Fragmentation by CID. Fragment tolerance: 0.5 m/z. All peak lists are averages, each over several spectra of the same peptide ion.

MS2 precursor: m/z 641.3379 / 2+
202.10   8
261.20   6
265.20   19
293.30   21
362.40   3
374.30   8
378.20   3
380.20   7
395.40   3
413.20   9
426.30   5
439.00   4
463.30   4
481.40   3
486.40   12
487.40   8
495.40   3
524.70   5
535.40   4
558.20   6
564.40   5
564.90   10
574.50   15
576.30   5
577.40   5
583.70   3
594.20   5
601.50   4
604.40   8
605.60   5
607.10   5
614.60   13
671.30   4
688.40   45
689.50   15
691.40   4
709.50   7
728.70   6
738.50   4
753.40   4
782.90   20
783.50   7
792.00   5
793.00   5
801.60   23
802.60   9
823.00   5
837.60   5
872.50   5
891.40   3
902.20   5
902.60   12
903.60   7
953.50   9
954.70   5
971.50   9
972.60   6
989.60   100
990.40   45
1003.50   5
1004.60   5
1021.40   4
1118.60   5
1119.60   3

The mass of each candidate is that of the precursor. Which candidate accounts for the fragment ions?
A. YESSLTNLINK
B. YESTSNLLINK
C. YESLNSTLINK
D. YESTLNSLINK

Candidate D: YESTLNSLINK. Matched ions (b and y): 11 for A, 12 for B, 12 for C and 15 for D.

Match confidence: 0.99
Peak assignments: {"y9": 989.60, "y9 iso1": 990.40, "y6": 688.40, "y7": 801.60, "b2": 293.30, "a2": 265.20, "y5": 574.50, "y6 iso1": 689.50, "y9-H2O²⁺": 486.40, "y8": 902.60, "y7 iso1": 802.60, "y3": 374.30, "y4": 487.40, "y7-H2O": 783.50, "y8 iso1": 903.60, "b3": 380.20, "y2": 261.20, "b9-NH3": 1004.60, "b5-H2O": 576.30, "b9-H2O": 1003.50, "b4-H2O": 463.30, "b6-NH3": 691.40, "b8-NH3": 891.40, "b4": 481.40, "y9²⁺": 495.40}